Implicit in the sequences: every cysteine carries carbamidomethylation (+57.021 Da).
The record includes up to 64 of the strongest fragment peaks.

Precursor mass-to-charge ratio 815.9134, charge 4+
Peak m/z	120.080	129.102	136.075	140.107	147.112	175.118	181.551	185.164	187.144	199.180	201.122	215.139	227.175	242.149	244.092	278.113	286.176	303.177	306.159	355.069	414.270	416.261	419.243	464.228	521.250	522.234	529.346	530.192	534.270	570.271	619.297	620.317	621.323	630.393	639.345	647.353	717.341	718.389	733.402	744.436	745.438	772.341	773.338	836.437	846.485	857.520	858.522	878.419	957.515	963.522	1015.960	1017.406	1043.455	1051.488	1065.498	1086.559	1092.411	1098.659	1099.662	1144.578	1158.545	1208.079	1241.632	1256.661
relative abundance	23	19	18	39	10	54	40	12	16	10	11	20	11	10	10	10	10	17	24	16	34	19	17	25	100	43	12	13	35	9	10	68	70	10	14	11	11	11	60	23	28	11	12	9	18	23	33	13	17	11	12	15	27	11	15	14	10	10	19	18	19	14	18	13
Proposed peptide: none found
Precursor neutral mass: 3259.624 Da

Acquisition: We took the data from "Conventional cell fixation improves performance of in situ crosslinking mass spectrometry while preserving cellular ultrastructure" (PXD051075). Species listed for the study: Escherichia coli and Homo sapiens. Sample conditions: strain: A549; material: cells; treatment: no fixation; dose: 1 mM labeling reagent; time: 30 min labeling; medium: Ham's F-12K with 10% FBS. Digestion: trypsin. Fragmentation was carried out by HCD, with Orbitrap Eclipse as the instrument.